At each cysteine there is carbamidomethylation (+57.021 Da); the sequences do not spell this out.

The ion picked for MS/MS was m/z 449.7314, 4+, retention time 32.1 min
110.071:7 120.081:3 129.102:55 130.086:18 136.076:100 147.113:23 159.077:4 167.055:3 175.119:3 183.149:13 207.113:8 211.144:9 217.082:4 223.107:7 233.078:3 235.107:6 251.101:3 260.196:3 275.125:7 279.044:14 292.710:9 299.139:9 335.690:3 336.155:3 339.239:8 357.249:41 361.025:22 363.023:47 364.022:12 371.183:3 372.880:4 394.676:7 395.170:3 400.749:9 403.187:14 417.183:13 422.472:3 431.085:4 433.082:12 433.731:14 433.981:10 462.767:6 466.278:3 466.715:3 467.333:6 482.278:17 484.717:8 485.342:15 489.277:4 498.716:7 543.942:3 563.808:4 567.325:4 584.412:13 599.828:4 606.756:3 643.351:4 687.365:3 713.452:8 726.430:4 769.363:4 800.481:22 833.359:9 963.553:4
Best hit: M(+15.99)KHGEAYYSEVKPLK (confidence 99%)
Monoisotopic mass: 1794.8975 Da
Intensity explained: 67%
Protein match: Serine/threonine-protein kinase PAK 5 (PAK5, Q9P286)
Protein positions: 175-189
Residues the ladder does not order: M1-A6
Annotated peaks: imm. H = 110.071, y1-H2O = 129.102, y1-NH3 = 130.086, imm. Y = 136.076, y1 = 147.113, internal-PL-CO = 183.149, internal-AY-CO = 207.113, internal-PL = 211.144, internal-SE = 217.082, internal-YS-CO = 223.107, internal-AY = 235.107, internal-YS = 251.101, y2 = 260.196, y5 2+ = 292.710, y3-H2O = 339.239, y3 = 357.249, y7 2+ = 400.749, b7 2+ = 417.183, p-CH4SO 4+ = 433.731, p-CH4SO 4+ isotope = 433.981, y4-H2O = 467.333, y8 2+ = 482.278, y4 = 485.342, b8 2+ = 498.716, y9 2+ = 563.808, y5 = 584.412, b10 2+ = 606.756, y6 = 713.452, b7-CH4SO = 769.363, y7 = 800.481, b7 = 833.359, y8 = 963.553

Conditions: Species: Homo sapiens. The protease here was trypsin. Fragmentation = HCD.